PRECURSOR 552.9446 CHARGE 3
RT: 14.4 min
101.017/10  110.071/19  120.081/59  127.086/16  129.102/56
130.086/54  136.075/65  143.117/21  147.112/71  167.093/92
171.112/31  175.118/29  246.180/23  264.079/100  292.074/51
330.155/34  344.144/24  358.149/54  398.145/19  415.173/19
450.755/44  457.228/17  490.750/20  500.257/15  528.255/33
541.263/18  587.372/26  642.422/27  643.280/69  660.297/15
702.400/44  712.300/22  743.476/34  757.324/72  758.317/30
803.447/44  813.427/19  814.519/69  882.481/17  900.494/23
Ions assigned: 147.112 (y1), 246.180 (y2), 587.372 (y5), 702.400 (y6), 803.447 (y7), 900.494 (y8), 450.755 (y8++), 358.149 (b2), 415.173 (b3), 528.255 (b4), 643.280 (b5), 757.324 (b6), 129.102 (y1-H2O), 130.086 (y1-NH3), 882.481 (y8-H2O), 167.093 (a1), 330.155 (a2), 500.257 (a4), 143.117 (internal GL-CO), 171.112 (internal GL), 344.144 (internal DVE), 457.228 (internal DVEL), 110.071 (immonium H), 136.075 (immonium Y)
Potential peptides:
1. [Carbamidomethyl]-HYGLDNPTDVELVK (45%)
2. H[Carbamidomethyl]YGLDNPTDVELVK (25%)
3. something else (30%)
The doubt is over which residue is modified.
Neutral mass: 1655.812 Da

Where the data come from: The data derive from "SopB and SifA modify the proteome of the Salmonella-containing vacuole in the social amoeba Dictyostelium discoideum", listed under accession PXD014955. Species in the dataset: Dictyostelium discoideum and Salmonella enterica subsp. enterica serovar Typhimurium str. 14028S. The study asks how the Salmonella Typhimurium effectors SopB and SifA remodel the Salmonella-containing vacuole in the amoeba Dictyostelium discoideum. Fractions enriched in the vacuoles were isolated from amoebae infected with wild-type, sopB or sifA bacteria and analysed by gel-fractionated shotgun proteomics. Conditions of this sample: fraction: gel slice 7. Enzyme used for proteolysis: trypsin. Which instrument and fragmentation? Q Exactive and HCD.